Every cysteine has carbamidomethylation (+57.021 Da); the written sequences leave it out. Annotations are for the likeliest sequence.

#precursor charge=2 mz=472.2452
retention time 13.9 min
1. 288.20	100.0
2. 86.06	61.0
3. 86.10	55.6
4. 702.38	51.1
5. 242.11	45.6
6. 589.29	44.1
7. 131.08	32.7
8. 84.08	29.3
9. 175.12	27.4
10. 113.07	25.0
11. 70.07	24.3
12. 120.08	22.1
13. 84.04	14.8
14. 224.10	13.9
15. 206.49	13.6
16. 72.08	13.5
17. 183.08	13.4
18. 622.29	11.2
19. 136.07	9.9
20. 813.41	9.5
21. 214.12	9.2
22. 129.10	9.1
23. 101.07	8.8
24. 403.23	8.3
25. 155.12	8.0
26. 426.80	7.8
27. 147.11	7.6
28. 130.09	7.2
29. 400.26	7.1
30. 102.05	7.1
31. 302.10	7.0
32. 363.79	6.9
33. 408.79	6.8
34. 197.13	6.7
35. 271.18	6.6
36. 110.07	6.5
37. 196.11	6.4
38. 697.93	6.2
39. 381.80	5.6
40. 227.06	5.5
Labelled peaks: 175.12 y1+ +R | 288.20 y2+ +I | 403.23 y3+ +D | 589.29 y5+ +GE | 702.38 y6+ +L | 242.11 b2+ +(ac)-AQ | 271.18 y2-NH3+ | 813.41 y7-NH3+ | 224.10 b2-H2O+ | 86.06 a1+ | 214.12 a2+ | 302.10 internal-GED | 84.04 imm E-H2O | 86.10 imm L/I | 101.07 imm Q | 102.05 imm E
Leading candidate: (ac)-AQLGEDIR - highly likely
Monoisotopic mass: 942.4771 Da | Error: -1.3 ppm | Share of listed intensity explained: 62% | Backbone bonds with an ion: 5 of 7 | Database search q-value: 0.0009 | Source protein: TFG protein (Tfg, Q9Z1A1) | Protein's organism: Mus musculus | Measured neutral mass: 942.476 Da | Residues whose order the peaks leave open: A1-Q2, G4-E5

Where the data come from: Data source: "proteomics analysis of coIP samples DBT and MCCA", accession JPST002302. The sample was obtained from Mus musculus. Sample details: genotype: wild type; treatment: anti-DBT antibody pull-down. The enzyme used for digestion was trypsin. Peptides were fragmented with HCD and the spectra were recorded on Q Exactive.